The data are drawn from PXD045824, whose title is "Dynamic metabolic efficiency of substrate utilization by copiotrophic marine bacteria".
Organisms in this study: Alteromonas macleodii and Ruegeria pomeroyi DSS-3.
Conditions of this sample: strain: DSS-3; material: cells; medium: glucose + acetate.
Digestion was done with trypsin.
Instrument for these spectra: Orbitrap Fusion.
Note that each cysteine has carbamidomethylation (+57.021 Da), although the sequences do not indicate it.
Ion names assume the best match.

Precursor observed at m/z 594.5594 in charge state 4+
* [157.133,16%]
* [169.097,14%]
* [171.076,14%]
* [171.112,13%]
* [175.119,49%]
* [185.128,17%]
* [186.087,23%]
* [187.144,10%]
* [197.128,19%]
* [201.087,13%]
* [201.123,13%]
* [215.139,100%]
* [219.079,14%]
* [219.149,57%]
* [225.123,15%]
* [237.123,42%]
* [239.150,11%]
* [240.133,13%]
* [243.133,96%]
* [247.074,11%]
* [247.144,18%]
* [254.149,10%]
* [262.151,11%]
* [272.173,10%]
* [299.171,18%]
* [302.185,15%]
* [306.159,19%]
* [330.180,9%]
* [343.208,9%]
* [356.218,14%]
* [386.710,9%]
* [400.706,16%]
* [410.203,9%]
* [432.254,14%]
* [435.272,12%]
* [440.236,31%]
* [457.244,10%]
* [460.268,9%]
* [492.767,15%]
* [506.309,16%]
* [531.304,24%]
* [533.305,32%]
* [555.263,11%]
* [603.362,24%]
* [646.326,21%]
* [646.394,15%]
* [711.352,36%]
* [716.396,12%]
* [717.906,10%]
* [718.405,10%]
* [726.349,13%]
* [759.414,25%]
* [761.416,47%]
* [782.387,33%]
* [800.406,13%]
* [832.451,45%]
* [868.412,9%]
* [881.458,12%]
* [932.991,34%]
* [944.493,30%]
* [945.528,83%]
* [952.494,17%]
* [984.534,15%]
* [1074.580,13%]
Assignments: {"175.119": "y1", "219.149": "a2", "247.144": "b2", "299.171": "internal-AVAG", "330.180": "b3-H2O", "440.236": "y4", "555.263": "y5", "711.352": "y7", "717.906": "y14^2", "718.405": "y14^2 isotope", "782.387": "y8", "881.458": "y9", "932.991": "y18^2", "952.494": "y10"}
Ranked matches:
1) FVTYPAFDRNVIAVAGVDHAGR (prob. 0.90)
PTMs: none
Share of listed intensity explained: 24%
Backbone bonds with an ion: 10 of 21
Protein match: Serine protease, subtilase family (SPOA0205, Q5LL24)
Protein's organism: Ruegeria pomeroyi
Order taken from the database: F1-V2, T3-Y4, P5-D8, R9-I12, G16-V17, H19-G21
Probably mixed in: IELADLTGISR, charge 2, m/z 594.34; its peaks: b2 243.133, y2 262.151, b3 356.218, y4 432.254, y5 533.305, y7 761.416, y8 832.451, y10 1074.580